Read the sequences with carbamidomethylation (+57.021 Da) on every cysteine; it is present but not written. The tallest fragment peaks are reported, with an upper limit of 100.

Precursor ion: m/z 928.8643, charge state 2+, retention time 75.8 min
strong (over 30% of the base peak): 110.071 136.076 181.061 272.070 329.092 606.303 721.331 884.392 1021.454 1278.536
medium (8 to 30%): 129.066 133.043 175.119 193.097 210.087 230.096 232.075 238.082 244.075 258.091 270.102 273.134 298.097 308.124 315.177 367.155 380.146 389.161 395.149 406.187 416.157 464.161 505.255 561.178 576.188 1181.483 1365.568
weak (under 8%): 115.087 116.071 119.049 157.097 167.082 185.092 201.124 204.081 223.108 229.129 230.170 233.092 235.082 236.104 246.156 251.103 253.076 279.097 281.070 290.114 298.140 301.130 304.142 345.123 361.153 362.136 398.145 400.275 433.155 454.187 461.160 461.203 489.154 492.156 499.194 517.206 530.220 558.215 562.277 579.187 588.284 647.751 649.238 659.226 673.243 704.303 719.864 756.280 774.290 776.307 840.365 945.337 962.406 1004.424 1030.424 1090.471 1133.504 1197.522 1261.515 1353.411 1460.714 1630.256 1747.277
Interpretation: [-17.0265]-QCGYSPCHYDTVCAR
Chance of being right: 99%
Modifications: cyclisation to pyroglutamate on the N-terminus | Calculated mass: 1855.7076 Da | Matched intensity: 77% | Bond coverage: 13 of 14 | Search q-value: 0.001 | Taxon: Mytilus galloprovincialis
Matched peaks:
- y1, 175.119
- y2, 246.156
- y3, 406.187
- y4, 505.255
- y5, 606.303
- y6, 721.331
- y7, 884.392
- y8, 1021.454
- y9, 1181.483
- y10, 1278.536
- y11, 1365.568
- b2, 272.070
- b3, 329.092
- b4, 492.156
- b5, 579.187
- y2-NH3, 229.129
- y3-NH3, 389.161
- y6-NH3, 704.303
- y8-NH3, 1004.424
- y10-NH3, 1261.515
- b5-H2O, 561.178
- a2, 244.075
- a4, 464.161
- internal SP-CO, 157.097
- internal SP-H2O, 167.082
- internal SP, 185.092
- internal TV, 201.124
- internal CA-CO, 204.081
- internal YS-CO, 223.108
- internal PC-CO, 230.096
- internal CA, 232.075
- internal YS-H2O, 233.092
- internal YS, 251.103
- internal PC, 258.091
- internal CH-CO, 270.102
- internal HY-CO, 273.134
- internal YD, 279.097
- internal GYS-H2O, 290.114
- internal CH, 298.097
- internal HY, 301.130
- internal GYS, 308.124
- internal SPC, 345.123
- internal TVC, 361.153
- internal YDT-H2O, 362.136
- internal YDT, 380.146
- internal PCH, 395.149
- internal HYD, 416.157
- internal CHY, 461.160
- internal HYDT, 517.206
- internal PCHY, 558.215
- internal CHYD, 576.188
- internal PCHYD, 673.243
- internal PCHYDT, 774.290
- Imm-H, 110.071
- Imm-C(cam), 133.043
- Imm-Y, 136.076

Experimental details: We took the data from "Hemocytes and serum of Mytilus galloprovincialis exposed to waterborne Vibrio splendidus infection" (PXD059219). The sample is from Mytilus galloprovincialis. Conditions of this sample: run type: fraction series; material: hemocytes; tmt mix: 5 control and 5 Vibrio splendidus infected pools; fraction: high pH fraction 2. Digest: trypsin. What were the spectra measured on? LTQ Orbitrap Elite.